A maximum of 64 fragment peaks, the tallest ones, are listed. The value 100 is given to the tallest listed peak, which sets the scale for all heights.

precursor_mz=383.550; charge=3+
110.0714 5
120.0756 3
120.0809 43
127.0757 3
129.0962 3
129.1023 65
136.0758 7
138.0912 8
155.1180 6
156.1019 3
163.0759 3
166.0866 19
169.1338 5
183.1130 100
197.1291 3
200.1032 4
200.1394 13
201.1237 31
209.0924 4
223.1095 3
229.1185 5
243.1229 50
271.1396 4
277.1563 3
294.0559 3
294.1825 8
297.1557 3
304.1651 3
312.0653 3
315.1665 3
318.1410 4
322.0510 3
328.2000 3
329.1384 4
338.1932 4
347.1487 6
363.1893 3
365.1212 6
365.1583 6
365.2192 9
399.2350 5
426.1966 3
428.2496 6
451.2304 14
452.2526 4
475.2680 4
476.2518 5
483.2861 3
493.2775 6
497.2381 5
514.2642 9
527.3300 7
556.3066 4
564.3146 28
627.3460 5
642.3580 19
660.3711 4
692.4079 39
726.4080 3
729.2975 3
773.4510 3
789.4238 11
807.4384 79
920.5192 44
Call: EVLDKAQAKF - near certain, 99%
Matched intensity: 62% | Bond coverage: 8 of 9 | Measured neutral mass: 1147.628 Da | Stretches of unproven order: E1-V2
Ions assigned:
y(1)	166.0866
y(2)	294.1825
y(3)	365.2192
y(3)++	183.1130
y(4)	493.2775
y(5)	564.3146
y(6)	692.4079
y(7)	807.4384
y(8)	920.5192
b(2)	229.1185
y(2)-NH3	277.1563
y(4)-H2O	475.2680
y(4)-NH3	476.2518
y(6)-NH3++	338.1932
y(7)-H2O	789.4238
y(8)-NH3++	452.2526
a(2)	201.1237
AQ internal	200.1032
KA internal	200.1394
AQA internal	271.1396
DKA internal	315.1665
KAQ internal	328.2000
KAQA internal	399.2350
LDKA internal	428.2496
imm. F	120.0809

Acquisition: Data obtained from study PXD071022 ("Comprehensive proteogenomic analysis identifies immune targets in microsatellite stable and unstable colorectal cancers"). Organism of origin: Homo sapiens. Experimental condition: material: primary tumor tissue (colon); clinical group: colorectal adenocarcinoma; extract: HLA class I peptides (W6/32 immunoprecipitation). Note that the peptides were measured with no protease digestion. The measurements were made on Orbitrap Ascend.